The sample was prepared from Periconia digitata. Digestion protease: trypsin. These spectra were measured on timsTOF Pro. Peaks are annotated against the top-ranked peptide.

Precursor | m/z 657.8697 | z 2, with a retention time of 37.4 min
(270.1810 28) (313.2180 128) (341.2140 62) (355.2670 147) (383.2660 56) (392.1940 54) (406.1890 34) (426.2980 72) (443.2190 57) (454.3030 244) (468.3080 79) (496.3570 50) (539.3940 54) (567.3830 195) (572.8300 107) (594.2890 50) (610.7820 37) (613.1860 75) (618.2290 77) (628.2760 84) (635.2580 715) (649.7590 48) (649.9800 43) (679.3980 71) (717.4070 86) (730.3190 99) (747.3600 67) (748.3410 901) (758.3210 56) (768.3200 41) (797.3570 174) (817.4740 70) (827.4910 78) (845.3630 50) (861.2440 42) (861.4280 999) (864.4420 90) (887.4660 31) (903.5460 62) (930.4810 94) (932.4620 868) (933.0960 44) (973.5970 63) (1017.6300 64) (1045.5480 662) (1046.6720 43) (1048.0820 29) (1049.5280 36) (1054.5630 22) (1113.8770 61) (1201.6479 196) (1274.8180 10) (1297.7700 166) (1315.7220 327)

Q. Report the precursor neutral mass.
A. The value is 1313.725 Da, the product of (m/z − 1.00728) and 2.

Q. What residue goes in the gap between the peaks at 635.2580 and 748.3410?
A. The match is leucine or isoleucine (L/I): gap 113.0830, residue mass 113.0841.

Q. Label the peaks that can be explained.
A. [(635.2580, "y_5"), (748.3410, "y_6"), (861.4280, "y_7"), (932.4620, "y_8"), (1045.5480, "y_9"), (1201.6479, "y_11"), (270.1810, "b_3"), (383.2660, "b_4"), (454.3030, "b_5"), (567.3830, "b_6"), (618.2290, "y_5-NH3"), (355.2670, "a_4"), (341.2140, "int GVLA")]

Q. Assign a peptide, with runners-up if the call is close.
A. LGVLALLDEESR, 90%

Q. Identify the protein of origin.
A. Myosin-2 (PDIGIT_LOCUS6387, A0A9W4XIM7), residues 520 to 531.

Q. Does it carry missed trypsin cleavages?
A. No, none.

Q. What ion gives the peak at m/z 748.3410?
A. The signal at m/z 748.3410 corresponds to y_6, namely the last 6 residues (LDEESR), charge 1+.